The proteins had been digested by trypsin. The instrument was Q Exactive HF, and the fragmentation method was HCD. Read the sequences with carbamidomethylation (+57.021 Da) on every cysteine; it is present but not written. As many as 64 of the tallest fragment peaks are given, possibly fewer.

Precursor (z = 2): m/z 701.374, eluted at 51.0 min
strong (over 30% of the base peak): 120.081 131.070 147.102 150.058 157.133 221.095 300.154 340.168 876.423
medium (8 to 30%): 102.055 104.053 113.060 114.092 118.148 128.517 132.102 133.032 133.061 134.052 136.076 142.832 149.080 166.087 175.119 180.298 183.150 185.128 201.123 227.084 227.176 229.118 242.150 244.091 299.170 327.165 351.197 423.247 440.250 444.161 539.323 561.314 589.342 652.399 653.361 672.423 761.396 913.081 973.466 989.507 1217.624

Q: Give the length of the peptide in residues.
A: Residues: 13.

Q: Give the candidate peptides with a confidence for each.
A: AIDLIDEAAAMIR
Estimated confidence: 99%

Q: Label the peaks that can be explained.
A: 102.055 Imm-E | 104.053 Imm-M | 157.133 a2 | 175.119 y1 | 185.128 b2 | 300.154 b3 | 561.314 y5 | 761.396 y7 | 876.423 y8 | 989.507 y9 | 1217.624 y11

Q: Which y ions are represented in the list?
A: y1, y5, y7, y8, y9 and y11.

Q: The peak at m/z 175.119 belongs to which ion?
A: m/z 175.119 is due to y1, that is, the last residue (R), charge 1+.

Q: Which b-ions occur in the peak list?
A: b2 and b3.

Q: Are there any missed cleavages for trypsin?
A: No.